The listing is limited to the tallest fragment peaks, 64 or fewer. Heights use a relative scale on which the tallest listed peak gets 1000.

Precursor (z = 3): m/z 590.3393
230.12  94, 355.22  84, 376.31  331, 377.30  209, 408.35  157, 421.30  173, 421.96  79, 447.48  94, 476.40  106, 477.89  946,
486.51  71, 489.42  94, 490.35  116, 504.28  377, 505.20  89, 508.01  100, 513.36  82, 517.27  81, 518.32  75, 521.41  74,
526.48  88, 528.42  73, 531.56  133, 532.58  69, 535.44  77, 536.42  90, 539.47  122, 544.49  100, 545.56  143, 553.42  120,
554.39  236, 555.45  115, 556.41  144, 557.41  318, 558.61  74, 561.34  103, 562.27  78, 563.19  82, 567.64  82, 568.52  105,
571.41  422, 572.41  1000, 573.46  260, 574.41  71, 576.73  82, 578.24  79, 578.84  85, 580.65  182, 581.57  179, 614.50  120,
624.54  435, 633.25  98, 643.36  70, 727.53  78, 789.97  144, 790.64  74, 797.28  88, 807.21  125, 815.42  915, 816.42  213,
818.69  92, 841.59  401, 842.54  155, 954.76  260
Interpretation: [+229.1629]-AVLTLNLPTLPSM[+15.9949]GP
P(correct): 90%
Next best: none in contention
Modified residues: a TMT 6/10/11-plex tag on the N-terminus and oxidation on M13; Formula: C77[13C]4H138N17[15N]O23S; Precursor mass error: -2.6 ppm; Share of listed intensity explained: 37%; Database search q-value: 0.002
Explained peaks:
  477.89 b7++
  504.28 y5
  505.20 y5 13C
  513.36 b3
  526.48 b8++
  614.50 b4
  624.54 b10-H2O++
  727.53 b5
  815.42 y8
  816.42 y8 13C
  818.69 b14-H2O++
  841.59 b6
  842.54 b6 13C
  954.76 b7

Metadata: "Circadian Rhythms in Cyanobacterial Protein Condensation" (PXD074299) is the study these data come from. The sample was sourced from Synechococcus elongatus PCC 7942 = FACHB-805. The sample: strain: PCC 7942; time: dusk; extract: soluble supernatant fraction. Proteolysis was carried out with trypsin. Spectra from Orbitrap Fusion Lumos, fragmentation method CID. Fragment m/z values are accurate only to about 0.5.